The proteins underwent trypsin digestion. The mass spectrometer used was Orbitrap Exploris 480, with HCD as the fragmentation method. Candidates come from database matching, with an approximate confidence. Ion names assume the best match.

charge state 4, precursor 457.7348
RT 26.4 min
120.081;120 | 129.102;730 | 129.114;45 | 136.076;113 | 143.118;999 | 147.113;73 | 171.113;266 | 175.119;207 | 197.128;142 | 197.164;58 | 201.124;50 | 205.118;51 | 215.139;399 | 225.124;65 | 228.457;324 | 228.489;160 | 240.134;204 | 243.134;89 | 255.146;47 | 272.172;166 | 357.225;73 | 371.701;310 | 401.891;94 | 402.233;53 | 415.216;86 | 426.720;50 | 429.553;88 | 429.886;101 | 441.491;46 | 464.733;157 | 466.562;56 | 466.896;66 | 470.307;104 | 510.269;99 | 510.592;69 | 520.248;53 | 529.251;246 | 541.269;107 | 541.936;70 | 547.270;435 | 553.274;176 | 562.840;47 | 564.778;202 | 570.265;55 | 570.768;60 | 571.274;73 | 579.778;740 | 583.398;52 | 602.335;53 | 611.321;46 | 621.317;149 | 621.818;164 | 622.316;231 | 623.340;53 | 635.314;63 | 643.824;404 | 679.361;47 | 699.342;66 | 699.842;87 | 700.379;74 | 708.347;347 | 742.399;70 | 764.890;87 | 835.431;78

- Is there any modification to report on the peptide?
  None to report.

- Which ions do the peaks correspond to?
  {"y1": 175.119, "y2": 272.172, "y6": 742.399, "y6²⁺": 371.701, "y8²⁺": 464.733, "y9²⁺": 529.251, "y10²⁺": 579.778, "y11²⁺": 643.824, "y11³⁺": 429.553, "y12²⁺": 708.347, "y13²⁺": 764.890, "y14³⁺": 553.274, "b2": 171.113, "y2-NH3": 255.146, "y5-NH3": 611.321, "y9-H2O²⁺": 520.248, "y10-H2O²⁺": 570.768, "y11-NH3²⁺": 635.314, "y12-H2O²⁺": 699.342, "y12-NH3²⁺": 699.842, "a2": 143.118, "internal-EL-CO": 215.139, "internal-EL-H2O": 225.124, "internal-EL": 243.134, "immonium R": 129.114, "y11³⁺ 13C": 429.886, "y10-H2O²⁺ 13C": 571.274}

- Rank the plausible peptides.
  AVELEKTEADNAERPR (prob. 99%)

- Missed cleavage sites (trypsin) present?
  1: after K6.

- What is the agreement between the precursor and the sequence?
  Calculated m/z: 457.7353; error: -1.2 ppm.

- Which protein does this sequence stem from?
  Homeobox protein Nkx-2.5 (NKX2-5, P52952), residues 119 to 134.